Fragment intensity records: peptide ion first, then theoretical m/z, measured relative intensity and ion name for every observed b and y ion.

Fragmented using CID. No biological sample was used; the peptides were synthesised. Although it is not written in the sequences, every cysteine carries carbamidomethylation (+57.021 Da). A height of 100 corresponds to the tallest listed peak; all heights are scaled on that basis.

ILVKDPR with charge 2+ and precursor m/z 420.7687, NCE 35
(175.119 5) [y1]
(227.175 7) [b2]
(227.673 7) [b4++]
(258.150 1) [y4++]
(272.172 100) [y2]
(285.186 1) [b5++]
(307.685 8) [y5++]
(326.244 2) [b3]
(333.713 1) [b6++]
(364.227 5) [y6++]
(387.199 3) [y3]
(454.339 4) [b4]
(515.294 7) [y4]
(569.366 84) [b5]
(614.362 14) [y5]
(666.419 1) [b6]
(727.446 1) [y6]

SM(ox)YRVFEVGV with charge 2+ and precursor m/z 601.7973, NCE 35
(175.108 6) [y2]
(235.075 2) [b2]
(274.176 11) [y3]
(327.157 1) [b5++]
(398.138 1) [b3]
(400.692 1) [b6++]
(403.219 7) [y4]
(403.232 7) [y7++]
(465.213 13) [b7++]
(514.747 100) [b8++]
(543.258 84) [b9++]
(550.287 6) [y5]
(554.239 5) [b4]
(558.281 1) [y9++]
(649.356 2) [y6]
(653.308 11) [b5]
(800.376 17) [b6]
(805.457 2) [y7]
(929.419 42) [b7]
(968.520 6) [y8]
(1028.487 45) [b8]
(1085.508 7) [b9]
(1115.555 1) [y9]

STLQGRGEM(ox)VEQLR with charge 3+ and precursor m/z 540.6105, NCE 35
(175.119 2) [y1]
(189.087 5) [b2]
(208.634 1) [y3++]
(273.156 1) [y4++]
(288.203 1) [y2]
(302.171 2) [b3]
(322.690 1) [y5++]
(350.690 1) [b7++]
(396.208 6) [y6++]
(415.212 2) [b8++]
(416.262 8) [y3]
(430.230 8) [b4]
(460.729 1) [y7++]
(487.251 3) [b5]
(488.729 12) [b9++]
(489.240 12) [y8++]
(545.304 5) [y4]
(567.290 4) [y9++]
(595.801 84) [y10++]
(602.785 3) [b11++]
(643.352 2) [b6]
(644.373 13) [y5]
(659.830 100) [y11++]
(666.814 2) [b12++]
(700.374 2) [b7]
(716.372 99) [y12++]
(723.356 4) [b13++]
(766.896 1) [y13++]
(791.408 3) [y6]
(829.416 3) [b8]
(920.451 1) [y7]
(976.452 1) [b9]
(977.472 1) [y8]
(1075.520 1) [b10]
(1133.573 1) [y9]
(1204.563 1) [b11]

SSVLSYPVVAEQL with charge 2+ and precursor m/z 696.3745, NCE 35
(260.160 5) [y2]
(274.140 4) [b3]
(387.224 9) [b4]
(389.203 5) [y3]
(460.240 24) [y4]
(474.256 17) [b5]
(559.309 20) [y5]
(637.319 43) [b6]
(658.377 6) [y6]
(734.372 2) [b7]
(755.430 100) [y7]
(833.440 15) [b8]
(918.493 54) [y8]
(932.509 31) [b9]
(1003.546 6) [b10]
(1005.525 30) [y9]
(1118.609 5) [y10]
(1132.589 5) [b11]
(1217.678 1) [y11]
(1260.647 1) [b12]

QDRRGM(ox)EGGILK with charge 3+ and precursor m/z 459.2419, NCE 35
(147.113 9) [y1]
(187.144 1) [y3++]
(244.093 5) [b2]
(244.166 5) [y5++]
(260.197 5) [y2]
(278.651 1) [b4++]
(307.162 1) [b5++]
(380.680 2) [b6++]
(382.205 1) [y7++]
(400.194 1) [b3]
(430.302 2) [y4]
(445.201 5) [b7++]
(473.712 1) [b8++]
(487.324 3) [y5]
(488.766 1) [y9++]
(502.222 5) [b9++]
(556.295 1) [b4]
(558.764 54) [b10++]
(566.816 24) [y10++]
(613.316 1) [b5]
(615.306 100) [b11++]
(616.366 16) [y6]
(624.330 13) [y11++]
(760.352 1) [b6]
(763.402 1) [y7]
(820.423 1) [y8]
(1003.437 1) [b9]
(1116.521 1) [b10]